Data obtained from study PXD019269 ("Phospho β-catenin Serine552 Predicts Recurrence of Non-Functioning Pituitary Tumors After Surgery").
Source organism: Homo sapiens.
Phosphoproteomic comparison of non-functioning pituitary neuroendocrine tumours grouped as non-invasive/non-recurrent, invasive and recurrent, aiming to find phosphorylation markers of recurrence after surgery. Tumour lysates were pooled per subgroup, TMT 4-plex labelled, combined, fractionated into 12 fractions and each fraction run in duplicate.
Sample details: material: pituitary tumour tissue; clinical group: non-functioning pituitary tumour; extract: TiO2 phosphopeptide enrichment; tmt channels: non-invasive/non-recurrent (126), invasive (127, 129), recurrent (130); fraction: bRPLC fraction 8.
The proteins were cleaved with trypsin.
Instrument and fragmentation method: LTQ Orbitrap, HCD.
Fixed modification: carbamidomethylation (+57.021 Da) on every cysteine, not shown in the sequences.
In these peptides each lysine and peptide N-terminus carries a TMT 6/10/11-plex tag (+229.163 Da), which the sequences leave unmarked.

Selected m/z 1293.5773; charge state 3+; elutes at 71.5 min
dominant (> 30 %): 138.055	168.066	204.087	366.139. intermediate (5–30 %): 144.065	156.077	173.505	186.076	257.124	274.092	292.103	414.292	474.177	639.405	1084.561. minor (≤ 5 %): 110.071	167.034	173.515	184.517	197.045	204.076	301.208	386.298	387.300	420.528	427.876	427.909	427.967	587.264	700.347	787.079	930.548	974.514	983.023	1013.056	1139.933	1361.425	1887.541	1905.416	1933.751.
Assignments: {"y1 +H": 156.077, "y2 +T": 257.124, "y4 +GC": 474.177, "y5 +L": 587.264, "y6 +L": 700.347, "b1 +A": 301.208, "b2 +L": 414.292, "b4 +PQ": 639.405, "a2": 386.298, "HexNAc fragment oxonium": 138.055, "HexNAc fragment oxonium": 144.065, "HexNAc-2H2O oxonium": 168.066, "HexNAc-H2O oxonium": 186.076, "HexNAc oxonium": 204.087, "NeuAc-H2O oxonium": 274.092, "NeuAc oxonium": 292.103, "HexHexNAc oxonium": 366.139, "Y0^2+": 983.023, "Y1^2+": 1084.561, "imm. H": 110.071}
Best hit: ALPQPQN(HexNAc4Hex5NeuAc1)VTSLLGCTH (confidence 0.90)
Modifications: an N-glycan of composition HexNAc4Hex5NeuAc1 on N7
Molecular formula: C155[13C]4H261N28[15N]O79S
Calculated monoisotopic mass: 3877.7123 Da
Bonds covered: 8 of 15
Protein: Hemopexin (HPX, P02790)
Position in protein: 447-462
Organism: Homo sapiens
Residues the ladder does not order: P3-Q4, P5-S10, G13-C14